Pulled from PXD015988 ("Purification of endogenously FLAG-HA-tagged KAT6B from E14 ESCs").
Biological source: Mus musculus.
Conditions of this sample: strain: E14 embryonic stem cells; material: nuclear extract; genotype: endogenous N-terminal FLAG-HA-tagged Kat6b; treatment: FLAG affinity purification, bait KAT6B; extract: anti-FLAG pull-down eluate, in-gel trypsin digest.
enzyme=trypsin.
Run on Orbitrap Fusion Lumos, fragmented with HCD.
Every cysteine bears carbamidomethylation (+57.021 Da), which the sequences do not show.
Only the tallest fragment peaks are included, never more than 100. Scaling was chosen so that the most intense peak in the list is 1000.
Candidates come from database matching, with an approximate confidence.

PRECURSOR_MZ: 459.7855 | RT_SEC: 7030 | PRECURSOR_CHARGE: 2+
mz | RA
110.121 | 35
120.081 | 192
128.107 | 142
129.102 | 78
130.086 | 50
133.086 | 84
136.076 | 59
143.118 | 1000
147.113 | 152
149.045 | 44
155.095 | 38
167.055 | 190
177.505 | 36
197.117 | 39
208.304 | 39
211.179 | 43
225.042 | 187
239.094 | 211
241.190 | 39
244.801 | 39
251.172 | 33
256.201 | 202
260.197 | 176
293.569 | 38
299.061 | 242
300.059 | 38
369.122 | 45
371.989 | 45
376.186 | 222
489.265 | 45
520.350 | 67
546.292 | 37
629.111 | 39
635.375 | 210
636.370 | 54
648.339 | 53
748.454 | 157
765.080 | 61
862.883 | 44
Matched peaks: 120.081 is immonium F, 129.102 is y1-H2O, 130.086 is y1-NH3, 143.118 is a2, 147.113 is y1, 256.201 is a3, 260.197 is y2, 376.186 is int. IDF, 520.350 is y4, 546.292 is b5, 635.375 is y5, 748.454 is y6
Sequences that fit: {"AVIDFLLK": "about even, 50%", "AVLDFLLK": "about even, 50%"}
Neutral mass: 917.556 Da